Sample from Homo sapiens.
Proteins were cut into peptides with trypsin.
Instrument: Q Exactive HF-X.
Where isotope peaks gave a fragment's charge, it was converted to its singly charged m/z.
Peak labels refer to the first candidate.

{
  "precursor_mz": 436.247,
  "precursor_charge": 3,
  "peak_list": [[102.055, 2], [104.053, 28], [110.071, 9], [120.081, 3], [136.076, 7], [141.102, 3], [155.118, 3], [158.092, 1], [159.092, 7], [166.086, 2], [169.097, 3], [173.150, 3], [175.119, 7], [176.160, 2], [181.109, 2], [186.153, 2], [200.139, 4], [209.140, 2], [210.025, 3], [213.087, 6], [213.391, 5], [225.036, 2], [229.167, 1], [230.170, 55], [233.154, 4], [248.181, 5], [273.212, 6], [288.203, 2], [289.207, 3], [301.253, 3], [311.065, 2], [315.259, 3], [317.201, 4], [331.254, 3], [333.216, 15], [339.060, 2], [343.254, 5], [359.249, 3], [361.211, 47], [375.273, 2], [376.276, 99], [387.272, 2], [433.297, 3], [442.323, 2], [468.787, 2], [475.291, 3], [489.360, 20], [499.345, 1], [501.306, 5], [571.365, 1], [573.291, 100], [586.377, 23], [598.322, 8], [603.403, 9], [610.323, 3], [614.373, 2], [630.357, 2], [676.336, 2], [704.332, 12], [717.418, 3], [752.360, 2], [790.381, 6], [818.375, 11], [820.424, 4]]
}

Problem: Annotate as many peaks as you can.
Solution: {"y1": 376.276, "y2": 489.360, "y3": 603.403, "b1": 361.211, "b3": 573.291, "b4": 704.332, "b5": 818.375, "y1-NH3": 359.249, "y3-NH3": 586.377, "y4-NH3": 717.418, "a1": 333.216, "a4": 676.336, "a5": 790.381, "int PD": 213.087, "Imm-M": 104.053, "cleaved tag": 230.170}

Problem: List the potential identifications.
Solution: [TMT6plex]-MPDMNIK[TMT6plex]
Probability: 0.98
Runners-up: none found

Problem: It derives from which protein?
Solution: Neuroblast differentiation-associated protein AHNAK (AHNAK, Q09666), residues 3533 to 3539.

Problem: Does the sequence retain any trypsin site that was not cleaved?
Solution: Missed cleavages: none.

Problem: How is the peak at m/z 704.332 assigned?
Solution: That's b4 at m/z 704.332, in other words the first 4 residues (MPDM), charge 1+.